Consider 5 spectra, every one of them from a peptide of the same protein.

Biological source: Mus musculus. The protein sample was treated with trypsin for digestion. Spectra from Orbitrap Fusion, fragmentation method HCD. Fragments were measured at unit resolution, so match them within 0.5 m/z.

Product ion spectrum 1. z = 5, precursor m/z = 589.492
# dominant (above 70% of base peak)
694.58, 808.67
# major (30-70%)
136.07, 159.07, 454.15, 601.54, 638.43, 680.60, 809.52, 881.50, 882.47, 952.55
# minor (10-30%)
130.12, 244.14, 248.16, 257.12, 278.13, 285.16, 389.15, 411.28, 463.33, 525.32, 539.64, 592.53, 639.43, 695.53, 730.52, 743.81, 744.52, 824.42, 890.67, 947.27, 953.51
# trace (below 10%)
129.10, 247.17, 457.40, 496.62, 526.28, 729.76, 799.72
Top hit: HFLLGHSHGTNWVEYNVAGWLNYTK (prob. 99%)
Assignments:
  808.67 b14²⁺
  694.58 b12²⁺
  601.54 b11²⁺
  136.07 imm(Y)
  881.50 y7
  159.07 imm(W)
  882.47 y7 13C
  952.55 y8
  638.43 y5
  525.32 y4
  947.27 b16²⁺
  285.16 b2
  953.51 y8 13C
  130.12 y1-NH3
  539.64 b14³⁺
  743.81 b13²⁺
  463.33 b12³⁺
  248.16 y2
  824.42 y6
  639.43 y5 13C
  411.28 y3
  257.12 a2
  496.62 b13³⁺
  729.76 y12²⁺
  129.10 y1-H2O
  526.28 y4 13C

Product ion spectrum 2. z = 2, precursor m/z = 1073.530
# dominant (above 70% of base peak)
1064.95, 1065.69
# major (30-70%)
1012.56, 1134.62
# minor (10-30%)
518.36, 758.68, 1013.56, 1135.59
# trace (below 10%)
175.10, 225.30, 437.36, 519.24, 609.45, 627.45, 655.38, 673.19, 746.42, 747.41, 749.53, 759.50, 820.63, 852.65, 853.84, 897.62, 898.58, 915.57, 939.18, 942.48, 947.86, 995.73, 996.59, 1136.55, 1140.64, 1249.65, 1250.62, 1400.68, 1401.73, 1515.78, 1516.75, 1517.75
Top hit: RLQQELEDKMEVEQQSR (prob. 99%)
Assignments:
  1064.95 p-H2O²⁺
  1012.56 b8
  1134.62 y9
  1013.56 b8 13C
  1135.59 y9 13C
  518.36 y4
  995.73 y16²⁺
  746.42 y6
  897.62 b7
  1249.65 y10
  175.10 y1
  655.38 b5
  1250.62 y10 13C
  898.58 b7 13C
  519.24 y4 13C
  627.45 a5
  747.41 y6 13C
  1140.64 b9
  1401.73 b11 13C
  1400.68 b11
  939.18 y15²⁺

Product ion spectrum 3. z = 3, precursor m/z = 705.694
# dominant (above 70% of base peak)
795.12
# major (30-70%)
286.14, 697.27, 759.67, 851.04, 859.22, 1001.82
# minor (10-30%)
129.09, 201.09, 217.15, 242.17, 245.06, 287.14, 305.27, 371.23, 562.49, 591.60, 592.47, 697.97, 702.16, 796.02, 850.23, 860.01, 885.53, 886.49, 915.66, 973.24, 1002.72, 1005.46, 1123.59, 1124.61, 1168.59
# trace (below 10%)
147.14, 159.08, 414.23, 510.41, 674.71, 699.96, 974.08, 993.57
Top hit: LGDLQADSDESQRALQQLK (prob. 99%)
Assignments:
  795.12 y14²⁺
  286.14 b3
  859.22 y15²⁺
  1001.82 y18²⁺
  759.67 y13²⁺
  702.16 y12²⁺
  915.66 y16²⁺
  371.23 y3-NH3 or a4
  973.24 y17²⁺
  129.09 y1-H2O
  242.17 y2-H2O
  147.14 y1
  510.41 b5-NH3

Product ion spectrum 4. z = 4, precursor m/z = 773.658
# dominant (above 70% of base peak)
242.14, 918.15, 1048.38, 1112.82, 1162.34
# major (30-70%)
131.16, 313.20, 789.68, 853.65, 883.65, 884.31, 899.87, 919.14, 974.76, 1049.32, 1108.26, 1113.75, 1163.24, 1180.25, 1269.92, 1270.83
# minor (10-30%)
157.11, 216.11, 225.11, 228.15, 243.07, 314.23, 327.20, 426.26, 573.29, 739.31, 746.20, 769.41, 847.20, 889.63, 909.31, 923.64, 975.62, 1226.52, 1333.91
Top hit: LQALQSQVEFLEQSMVDKSLVSRQEAK (prob. 99%)
Assignments:
  1112.82 y19²⁺
  242.14 b2
  918.15 y16²⁺
  1048.38 y18²⁺
  1162.34 y20²⁺
  974.76 y17²⁺
  1269.92 y22²⁺
  313.20 b3
  789.68 y14²⁺
  853.65 y15²⁺
  847.20 y22³⁺
  746.20 y13²⁺
  889.63 y23³⁺
  225.11 b2-NH3
  909.31 y16-H2O²⁺ or y16-NH3²⁺
  1226.52 y21²⁺
  426.26 b4
  1333.91 y23²⁺
  573.29 y10²⁺ or b10²⁺
  157.11 b3²⁺

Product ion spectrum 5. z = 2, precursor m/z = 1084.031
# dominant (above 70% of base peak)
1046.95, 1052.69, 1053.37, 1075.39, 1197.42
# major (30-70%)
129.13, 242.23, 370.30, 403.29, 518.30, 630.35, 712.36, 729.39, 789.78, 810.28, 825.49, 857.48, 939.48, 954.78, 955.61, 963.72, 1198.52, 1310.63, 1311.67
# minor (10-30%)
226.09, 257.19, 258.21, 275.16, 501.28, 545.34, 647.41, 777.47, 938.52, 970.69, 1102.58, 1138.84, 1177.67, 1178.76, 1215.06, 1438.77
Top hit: LKQMEVQLEEEYEDKQK (prob. 99%)
Assignments:
  1075.39 p-H2O²⁺
  1197.42 y9
  129.13 y1-H2O
  963.72 y15²⁺
  370.30 b3
  810.28 y6
  1310.63 y10
  403.29 y3
  518.30 y4
  1198.52 y9 13C
  729.39 b6
  242.23 b2
  857.48 b7
  630.35 b5
  939.48 y7
  1311.67 y10 13C
  825.49 b13²⁺
  712.36 b6-NH3
  647.41 y5
  970.69 b8
  1438.77 y11
  258.21 y2-NH3
  275.16 y2
  501.28 b4
  257.19 y2-H2O

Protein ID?
Unconventional myosin-XVIIIa (Myo18a, Q9JMH9).